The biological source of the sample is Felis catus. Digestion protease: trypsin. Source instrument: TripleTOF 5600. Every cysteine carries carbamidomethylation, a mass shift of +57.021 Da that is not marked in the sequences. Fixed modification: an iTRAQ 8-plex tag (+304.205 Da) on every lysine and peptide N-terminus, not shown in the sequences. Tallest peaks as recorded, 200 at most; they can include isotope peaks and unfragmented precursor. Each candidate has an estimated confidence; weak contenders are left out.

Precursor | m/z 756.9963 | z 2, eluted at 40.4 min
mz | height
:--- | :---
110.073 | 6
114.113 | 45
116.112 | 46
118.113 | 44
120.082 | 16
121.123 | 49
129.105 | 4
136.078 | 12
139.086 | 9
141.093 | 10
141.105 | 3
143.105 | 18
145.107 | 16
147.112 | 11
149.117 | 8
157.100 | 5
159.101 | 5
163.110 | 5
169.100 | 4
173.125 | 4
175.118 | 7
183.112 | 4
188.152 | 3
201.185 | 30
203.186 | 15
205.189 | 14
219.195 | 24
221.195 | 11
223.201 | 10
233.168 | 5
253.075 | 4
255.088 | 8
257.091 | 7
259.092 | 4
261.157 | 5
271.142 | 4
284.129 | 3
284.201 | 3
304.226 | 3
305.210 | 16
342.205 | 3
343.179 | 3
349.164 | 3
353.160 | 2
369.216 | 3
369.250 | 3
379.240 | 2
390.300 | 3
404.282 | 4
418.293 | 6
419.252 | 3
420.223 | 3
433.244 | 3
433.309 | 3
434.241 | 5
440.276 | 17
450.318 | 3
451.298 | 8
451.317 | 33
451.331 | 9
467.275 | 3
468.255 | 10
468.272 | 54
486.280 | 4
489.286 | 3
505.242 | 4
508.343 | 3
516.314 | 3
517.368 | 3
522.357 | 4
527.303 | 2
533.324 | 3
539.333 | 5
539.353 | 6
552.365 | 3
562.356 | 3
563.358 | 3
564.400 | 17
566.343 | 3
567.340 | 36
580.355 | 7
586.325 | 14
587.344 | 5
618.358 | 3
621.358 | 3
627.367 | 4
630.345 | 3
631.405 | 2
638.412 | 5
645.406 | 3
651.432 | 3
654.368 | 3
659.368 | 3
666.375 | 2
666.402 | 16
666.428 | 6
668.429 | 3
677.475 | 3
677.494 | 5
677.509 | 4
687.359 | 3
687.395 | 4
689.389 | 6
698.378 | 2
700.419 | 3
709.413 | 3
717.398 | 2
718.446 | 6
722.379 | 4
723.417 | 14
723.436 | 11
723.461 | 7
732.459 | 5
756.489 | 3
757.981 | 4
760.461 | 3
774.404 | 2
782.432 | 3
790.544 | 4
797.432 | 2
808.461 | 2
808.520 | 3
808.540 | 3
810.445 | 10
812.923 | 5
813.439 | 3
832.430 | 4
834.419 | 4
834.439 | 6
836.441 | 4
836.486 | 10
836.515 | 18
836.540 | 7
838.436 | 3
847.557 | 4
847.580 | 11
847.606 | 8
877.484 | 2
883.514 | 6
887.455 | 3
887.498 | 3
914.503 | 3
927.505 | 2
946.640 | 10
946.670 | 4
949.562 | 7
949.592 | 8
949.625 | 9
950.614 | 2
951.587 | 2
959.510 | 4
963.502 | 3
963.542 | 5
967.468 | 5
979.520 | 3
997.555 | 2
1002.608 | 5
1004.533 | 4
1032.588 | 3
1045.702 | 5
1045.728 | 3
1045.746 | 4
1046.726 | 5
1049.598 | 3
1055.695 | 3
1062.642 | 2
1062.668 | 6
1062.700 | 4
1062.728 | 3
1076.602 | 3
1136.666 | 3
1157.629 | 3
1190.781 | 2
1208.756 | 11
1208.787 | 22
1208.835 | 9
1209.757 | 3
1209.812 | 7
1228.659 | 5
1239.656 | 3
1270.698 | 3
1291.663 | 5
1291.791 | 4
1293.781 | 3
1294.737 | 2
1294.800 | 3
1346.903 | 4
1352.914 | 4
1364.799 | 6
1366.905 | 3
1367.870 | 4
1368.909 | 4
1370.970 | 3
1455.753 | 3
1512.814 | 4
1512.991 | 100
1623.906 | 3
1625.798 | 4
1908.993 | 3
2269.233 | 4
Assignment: YVVGLIIK (99%)
Modified residues: only the fixed ones | Molecular formula: C59[13C]14H125N15[15N]2O16 | Calculated mass: 1511.9901 Da | Mass error: -7.9 ppm | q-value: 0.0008 | Taxon: Felis catus | Neutral mass: 1511.978 Da
Matched peaks: 114.113 is tag reporter, 116.112 is tag reporter, 118.113 is tag reporter, 121.123 is tag reporter, 136.078 is imm Y, 305.210 is cleaved tag, 369.250 is internal VVGL, 433.309 is y1-H2O, 440.276 is a1, 451.317 is y1, 468.272 is b1, 539.353 is a2, 564.400 is y2, 567.340 is b2, 638.412 is a3, 666.402 is b3, 677.494 is y3, 723.436 is b4, 808.520 is a5, 836.515 is b5, 847.580 is y5, 946.670 is y6, 949.592 is b6, 1045.746 is y7, 1062.700 is b7, 1512.991 is precursor